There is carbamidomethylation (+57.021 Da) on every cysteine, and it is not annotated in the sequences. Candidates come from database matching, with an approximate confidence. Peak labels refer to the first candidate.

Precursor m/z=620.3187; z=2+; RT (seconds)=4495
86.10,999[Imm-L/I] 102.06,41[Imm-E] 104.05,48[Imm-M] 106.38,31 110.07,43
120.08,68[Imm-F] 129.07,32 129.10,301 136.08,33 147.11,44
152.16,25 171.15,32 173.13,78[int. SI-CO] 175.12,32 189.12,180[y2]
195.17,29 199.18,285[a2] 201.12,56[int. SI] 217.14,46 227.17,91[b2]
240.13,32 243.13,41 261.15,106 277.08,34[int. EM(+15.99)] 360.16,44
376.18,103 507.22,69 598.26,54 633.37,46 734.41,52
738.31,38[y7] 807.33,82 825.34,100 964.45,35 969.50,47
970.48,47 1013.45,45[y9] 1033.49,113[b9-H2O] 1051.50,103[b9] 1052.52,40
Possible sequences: {"LIKFEM(+15.99)EGSIG": "90%"}
Theoretical neutral mass: 1238.6217 Da | Error: +0.9 ppm | Intensity explained: 58% | Neutral mass: 1238.623 Da

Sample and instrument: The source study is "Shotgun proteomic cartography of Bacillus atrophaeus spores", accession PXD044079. The analysed material came from Bacillus atrophaeus ATCC 9372. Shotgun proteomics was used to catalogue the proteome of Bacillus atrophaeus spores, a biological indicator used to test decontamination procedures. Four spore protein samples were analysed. Sample conditions: strain: ATCC 9372; material: spores; extract: SDS-PAGE single band, trypsin digest. The sample was digested using trypsin. The experiment used Q Exactive HF as its mass spectrometer.